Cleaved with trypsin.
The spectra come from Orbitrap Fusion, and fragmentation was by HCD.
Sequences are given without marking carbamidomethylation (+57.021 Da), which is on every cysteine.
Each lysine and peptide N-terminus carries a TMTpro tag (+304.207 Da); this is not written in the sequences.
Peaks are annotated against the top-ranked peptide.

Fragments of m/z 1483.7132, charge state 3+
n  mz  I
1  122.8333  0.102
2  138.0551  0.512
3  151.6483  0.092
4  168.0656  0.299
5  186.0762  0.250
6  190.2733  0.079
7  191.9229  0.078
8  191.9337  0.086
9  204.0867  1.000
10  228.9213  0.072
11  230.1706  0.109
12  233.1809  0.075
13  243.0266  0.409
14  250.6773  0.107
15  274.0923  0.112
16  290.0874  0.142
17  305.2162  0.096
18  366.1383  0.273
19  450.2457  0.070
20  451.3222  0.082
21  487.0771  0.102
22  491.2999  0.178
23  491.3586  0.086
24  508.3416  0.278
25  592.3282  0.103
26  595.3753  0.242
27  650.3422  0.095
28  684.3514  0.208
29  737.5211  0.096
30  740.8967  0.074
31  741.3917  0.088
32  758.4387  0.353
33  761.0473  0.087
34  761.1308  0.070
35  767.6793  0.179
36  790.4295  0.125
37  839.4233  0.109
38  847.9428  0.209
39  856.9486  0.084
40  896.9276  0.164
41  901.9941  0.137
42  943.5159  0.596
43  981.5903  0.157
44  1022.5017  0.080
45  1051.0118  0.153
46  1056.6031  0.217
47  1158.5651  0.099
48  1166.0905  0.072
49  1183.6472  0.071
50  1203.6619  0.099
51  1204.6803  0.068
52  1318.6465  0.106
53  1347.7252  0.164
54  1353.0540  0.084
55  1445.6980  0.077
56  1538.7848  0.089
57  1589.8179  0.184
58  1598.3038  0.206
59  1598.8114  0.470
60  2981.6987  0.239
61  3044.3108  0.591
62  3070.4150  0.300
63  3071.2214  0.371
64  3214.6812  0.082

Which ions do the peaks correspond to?
* 451.3222 = y1+
* 508.3416 = y2+
* 595.3753 = y3+
* 758.4387 = y4+
* 943.5159 = y6+
* 1056.6031 = y7+
* 1203.6619 = y8+
* 1347.7252 = y10+
* 737.5211 = b1+
* 981.5903 = b3+
* 491.2999 = b3++
* 1183.6472 = b5+
* 592.3282 = b5++
* 839.4233 = b9++
* 896.9276 = b10++
* 684.3514 = b7-H3PO4++
* 740.8967 = b8-H3PO4++
* 790.4295 = b9-H3PO4++
* 847.9428 = b10-H3PO4++
* 1022.5017 = b13-H3PO4++
* 1051.0118 = b14-H3PO4++
* 305.2162 = cleaved tag
* 741.3917 = b8-H3PO4++ M+1

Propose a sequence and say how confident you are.
KEDSDDS[+79.9663]LVDYGEGVNGQFNEDGSFIGQYSGK
How sure: 0.99
Alternatives: none close

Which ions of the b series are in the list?
b1, b3, b5, b9 and b10.

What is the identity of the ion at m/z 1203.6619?
m/z 1203.6619 = y8+; the last 8 residues (FIGQYSGK), charge 1+.

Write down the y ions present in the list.
y1, y2, y3, y4, y6, y7, y8 and y10.

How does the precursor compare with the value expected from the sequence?
Theoretical m/z 1483.7003; mass error +8.7 ppm.